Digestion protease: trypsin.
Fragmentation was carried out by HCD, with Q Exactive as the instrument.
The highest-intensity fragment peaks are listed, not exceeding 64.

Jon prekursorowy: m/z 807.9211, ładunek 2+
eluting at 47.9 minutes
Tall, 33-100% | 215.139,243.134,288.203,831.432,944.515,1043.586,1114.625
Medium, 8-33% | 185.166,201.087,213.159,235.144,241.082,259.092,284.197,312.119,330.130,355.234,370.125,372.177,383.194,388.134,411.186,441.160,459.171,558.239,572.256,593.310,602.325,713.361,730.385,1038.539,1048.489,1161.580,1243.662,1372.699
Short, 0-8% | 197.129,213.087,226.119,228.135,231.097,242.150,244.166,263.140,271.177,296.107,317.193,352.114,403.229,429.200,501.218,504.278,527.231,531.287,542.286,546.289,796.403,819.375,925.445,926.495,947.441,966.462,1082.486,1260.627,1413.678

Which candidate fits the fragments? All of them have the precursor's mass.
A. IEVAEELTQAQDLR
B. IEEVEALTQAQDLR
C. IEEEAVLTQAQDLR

C; IEEEAVLTQAQDLR. Series b and y, matched ions: 10 for A, 11 for B and 15 for C.

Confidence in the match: 0.99
Matched peaks: [(288.20, "y2"), (403.23, "y3"), (531.29, "y4"), (602.33, "y5"), (730.39, "y6"), (831.43, "y7"), (944.52, "y8"), (1043.59, "y9"), (1114.63, "y10"), (1243.66, "y11"), (1372.70, "y12"), (243.13, "b2"), (372.18, "b3"), (501.22, "b4"), (572.26, "b5"), (271.18, "y2-NH3"), (713.36, "y6-NH3"), (215.14, "a2"), (185.17, "int VL-CO"), (201.09, "int EA"), (213.16, "int VL"), (231.10, "int EE-CO"), (241.08, "int EE-H2O"), (259.09, "int EE"), (284.20, "int AVL"), (312.12, "int EEA-H2O"), (330.13, "int EEA"), (370.13, "int EEE-H2O"), (388.13, "int EEE"), (429.20, "int EEAV"), (459.17, "int EEEA")]